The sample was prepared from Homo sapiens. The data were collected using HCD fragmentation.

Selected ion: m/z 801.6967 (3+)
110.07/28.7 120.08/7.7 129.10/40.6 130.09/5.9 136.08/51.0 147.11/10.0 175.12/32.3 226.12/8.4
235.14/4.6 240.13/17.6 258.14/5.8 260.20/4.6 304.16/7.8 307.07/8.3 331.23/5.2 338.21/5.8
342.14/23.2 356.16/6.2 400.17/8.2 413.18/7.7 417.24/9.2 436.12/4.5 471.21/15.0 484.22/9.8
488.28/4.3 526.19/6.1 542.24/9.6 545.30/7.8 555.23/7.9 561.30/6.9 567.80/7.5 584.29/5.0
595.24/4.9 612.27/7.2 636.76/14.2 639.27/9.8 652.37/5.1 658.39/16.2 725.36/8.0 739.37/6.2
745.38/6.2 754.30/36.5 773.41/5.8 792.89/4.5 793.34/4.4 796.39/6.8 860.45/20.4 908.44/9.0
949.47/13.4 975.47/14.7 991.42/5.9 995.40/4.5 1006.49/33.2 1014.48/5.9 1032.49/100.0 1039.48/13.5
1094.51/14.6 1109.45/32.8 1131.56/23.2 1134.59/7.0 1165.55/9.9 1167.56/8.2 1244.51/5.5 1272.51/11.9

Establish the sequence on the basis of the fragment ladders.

Neutral precursor mass: 2402.068 Da, from m/z 801.6967 at charge 3+.

Series: y; read from: C-terminus; start: water plus a proton (19.018):
y1 175.12: +156.10 = R
y2 304.16: +129.04 = E
y3 417.24: +113.08 = L/I
y4 545.30: +128.06 = Q
y5 658.39: +113.09 = L/I
y6 773.41: +115.02 = D
y7 860.45: +87.04 = S
y8 975.47: +115.02 = D
y9 1032.49: +57.02 = G
y10 1131.56: +99.07 = V
The last y ion falls 1271.52 short of MH+, which corresponds to a gap that this step does not resolve

b-ion series, N-terminus onward, starting at 1.007 (a proton):
b? 526.19: +525.18 = a gap that this step does not resolve
b? 639.27: +113.08 = L/I
b? 754.30: +115.03 = D
b? 995.40: +241.10 = a gap that this step does not resolve
b? 1109.45: +114.05 = N
b? 1272.51: +163.06 = Y

So far the sequence reads (525.18 Da)LD(241.10 Da)NYVGDSDLQLER, with masses in place of the unread parts. L = Leu or Ile.

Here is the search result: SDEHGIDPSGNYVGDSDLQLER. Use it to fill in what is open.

- SDEHG: calculated 525.182, observed 525.18
- PSG: calculated 241.106, observed 241.10
Calculated mass 2402.062 Da; observed 2402.068 Da.

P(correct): 0.99
Annotation: 110.07 [immonium H] | 136.08 [immonium Y] | 175.12 [y(1)] | 304.16 [y(2)] | 356.16 [int(PSGN)] | 417.24 [y(3)] | 526.19 [b(5)] | 545.30 [y(4)] | 555.23 [b(11)^2+] | 636.76 [b(12)^2+] | 639.27 [b(6)] | 658.39 [y(5)] | 754.30 [b(7)] | 773.41 [y(6)] | 860.45 [y(7)] | 975.47 [y(8)] | 995.40 [b(10)] | 1014.48 [y(9)-H2O] | 1032.49 [y(9)] | 1109.45 [b(11)] | 1131.56 [y(10)] | 1244.51 [a(12)] | 1272.51 [b(12)]